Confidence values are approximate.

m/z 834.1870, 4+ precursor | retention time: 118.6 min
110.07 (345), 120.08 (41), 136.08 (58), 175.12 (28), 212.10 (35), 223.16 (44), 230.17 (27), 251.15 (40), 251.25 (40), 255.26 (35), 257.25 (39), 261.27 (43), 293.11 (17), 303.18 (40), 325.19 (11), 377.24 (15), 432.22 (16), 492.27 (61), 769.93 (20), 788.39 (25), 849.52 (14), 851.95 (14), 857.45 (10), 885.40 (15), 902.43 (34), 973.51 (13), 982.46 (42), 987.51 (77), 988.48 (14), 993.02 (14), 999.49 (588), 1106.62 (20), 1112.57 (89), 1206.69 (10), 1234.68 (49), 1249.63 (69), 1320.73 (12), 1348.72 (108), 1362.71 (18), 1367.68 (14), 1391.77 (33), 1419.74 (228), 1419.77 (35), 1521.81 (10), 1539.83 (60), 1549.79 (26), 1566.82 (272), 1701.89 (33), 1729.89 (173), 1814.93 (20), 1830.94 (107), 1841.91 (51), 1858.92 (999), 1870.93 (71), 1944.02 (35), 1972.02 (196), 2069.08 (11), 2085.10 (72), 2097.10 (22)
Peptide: [+229.1629]-FN[+0.9840]K[+229.1629]EQQNAFYEILHLPNLNEEQR (prob. 98%)
Modifications: a TMT 6/10/11-plex tag on the N-terminus, deamidation on N2 and a TMT 6/10/11-plex tag on K3 | Matched intensity: 84% | Bonds covered: 19 of 22 | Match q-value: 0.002 | Protein: Immunoglobulin G-binding protein A (spa, P38507) | Location: 216-238 | Organism: Staphylococcus aureus | Neutral mass: 3332.719 Da
Assignments: b11 = 1858.92 | y8 = 999.49 | imm H = 110.07 | b9 = 1566.82 | b12 = 1972.02 | b10 = 1729.89 | b7 = 1348.72 | a11 = 1830.94 | y9 = 1112.57 | b13 = 2085.10 | y10 = 1249.63 | b2 = 492.27 | imm Y = 136.08 | b11-17 = 1841.91 | b6 = 1234.68 | internal-LH-28 = 223.16 | y8-17 = 982.46 | imm F = 120.08 | y2 = 303.18 | internal-LH = 251.15 | b8 = 1419.77 | internal-PN = 212.10 | a12 = 1944.02 | y7 = 902.43 | a10 = 1701.89 | a8 = 1391.77 | y1 = 175.12 | cleaved tag = 230.17 | b9-17 = 1549.79 | y6 = 788.39 | b5 = 1106.62 | y11 = 1362.71 | internal-YE = 293.11 | y3 = 432.22 | y7-17 = 885.40 | b1 = 377.24 | b3 = 849.52 | a7 = 1320.73 | internal-LPN = 325.19 | a6 = 1206.69

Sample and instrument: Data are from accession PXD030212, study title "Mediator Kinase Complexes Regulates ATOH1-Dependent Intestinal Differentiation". Sample organism: Mus musculus. Sample conditions: material: small intestinal organoids. Proteolysis was carried out with trypsin. Instrument = Orbitrap Exploris 480.